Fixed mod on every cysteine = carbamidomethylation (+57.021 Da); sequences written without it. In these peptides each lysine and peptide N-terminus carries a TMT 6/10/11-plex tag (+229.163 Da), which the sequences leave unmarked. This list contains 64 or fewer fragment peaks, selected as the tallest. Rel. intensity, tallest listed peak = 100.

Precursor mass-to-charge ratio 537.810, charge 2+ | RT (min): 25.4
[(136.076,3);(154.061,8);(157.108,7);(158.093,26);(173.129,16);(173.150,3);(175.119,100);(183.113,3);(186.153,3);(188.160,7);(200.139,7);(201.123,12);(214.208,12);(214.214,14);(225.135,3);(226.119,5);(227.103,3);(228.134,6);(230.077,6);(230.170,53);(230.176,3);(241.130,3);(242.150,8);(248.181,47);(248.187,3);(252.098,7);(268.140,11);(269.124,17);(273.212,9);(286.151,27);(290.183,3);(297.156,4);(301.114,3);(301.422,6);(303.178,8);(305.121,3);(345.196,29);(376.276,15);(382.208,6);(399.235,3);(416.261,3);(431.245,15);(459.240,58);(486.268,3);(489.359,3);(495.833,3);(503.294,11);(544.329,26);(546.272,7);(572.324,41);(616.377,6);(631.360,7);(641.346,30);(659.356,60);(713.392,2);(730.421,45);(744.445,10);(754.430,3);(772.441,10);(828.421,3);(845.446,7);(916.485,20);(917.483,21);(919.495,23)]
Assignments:
175.119: y1 +R
303.178: y2 +Q
416.261: y3 +L
503.294: y4 +S
616.377: y5 +I
730.421: y6 +N
345.196: b1 +D
459.240: b2 +N
572.324: b3 +I
659.356: b4 +S
772.441: b5 +L
157.108: y1-H2O
158.093: y1-NH3
286.151: y2-NH3
399.235: y3-NH3
486.268: y4-NH3
713.392: y6-NH3
641.346: b4-H2O
754.430: b5-H2O
431.245: a2
544.329: a3
631.360: a4
744.445: a5
173.129: internal IS-CO
183.113: internal IS-H2O
200.139: internal NI-CO
201.123: internal IS
228.134: internal NI
242.150: internal LQ
230.170: tag ion
Likeliest peptide: DNISLQR
Certainty: secure, 99%
Mods: only the fixed ones
Chemical formula: C42[13C]4H80N13[15N]O15
Calculated mass: 1073.6032 Da
Intensity explained: 68%
Source protein: U3 small nucleolar RNA-associated protein 4 homolog (Utp4, Q8R2N2)
Position in protein: 423-429
Taxon: Mus musculus
Residues the ladder does not order: none

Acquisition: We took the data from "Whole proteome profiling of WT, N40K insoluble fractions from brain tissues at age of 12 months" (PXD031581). The specimen is from Mus musculus. Conditions of this sample: run type: fraction series; material: hippocampus; time: 12 months of age; extract: RIPA-insoluble fraction (8 M urea, 2% SDS); tmt mix: wild type and N40K transgenic; fraction: 30. The enzyme used for digestion was trypsin. MS/MS on Q Exactive HF, fragmentation by HCD.